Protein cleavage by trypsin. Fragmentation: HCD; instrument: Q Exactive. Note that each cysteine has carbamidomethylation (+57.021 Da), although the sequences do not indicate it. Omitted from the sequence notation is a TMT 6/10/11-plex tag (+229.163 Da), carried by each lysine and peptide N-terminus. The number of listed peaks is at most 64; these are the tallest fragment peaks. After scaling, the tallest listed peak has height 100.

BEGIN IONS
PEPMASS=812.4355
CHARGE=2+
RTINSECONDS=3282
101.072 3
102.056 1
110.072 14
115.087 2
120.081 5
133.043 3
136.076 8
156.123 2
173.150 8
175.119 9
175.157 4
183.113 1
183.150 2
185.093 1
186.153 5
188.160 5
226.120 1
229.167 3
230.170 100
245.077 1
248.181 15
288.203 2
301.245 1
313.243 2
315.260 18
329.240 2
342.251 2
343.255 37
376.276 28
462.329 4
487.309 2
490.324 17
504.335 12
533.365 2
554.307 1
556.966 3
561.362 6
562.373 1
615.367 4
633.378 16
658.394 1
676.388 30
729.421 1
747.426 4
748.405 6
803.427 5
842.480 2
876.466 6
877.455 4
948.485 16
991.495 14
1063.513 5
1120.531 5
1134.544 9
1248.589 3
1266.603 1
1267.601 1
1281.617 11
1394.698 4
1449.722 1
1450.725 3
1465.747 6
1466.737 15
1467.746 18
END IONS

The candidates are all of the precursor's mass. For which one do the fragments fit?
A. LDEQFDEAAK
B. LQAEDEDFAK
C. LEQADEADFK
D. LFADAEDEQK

The peptide is LFADAEDEQK (D).

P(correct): 99%
Matched peaks: {"376.276": "y1", "504.335": "y2", "633.378": "y3", "748.405": "y4", "877.455": "y5", "948.485": "y6", "1063.513": "y7", "1134.544": "y8", "1281.617": "y9", "343.255": "b1", "490.324": "b2", "561.362": "b3", "676.388": "b4", "747.426": "b5", "876.466": "b6", "991.495": "b7", "1120.531": "b8", "1248.589": "b9", "487.309": "y2-NH3", "615.367": "y3-H2O", "729.421": "b5-H2O", "315.260": "a1", "462.329": "a2", "533.365": "a3", "803.427": "precursor-H2O²⁺", "245.077": "int. ED", "101.072": "Q immonium", "102.056": "E immonium", "120.081": "F immonium", "230.170": "tag ion"}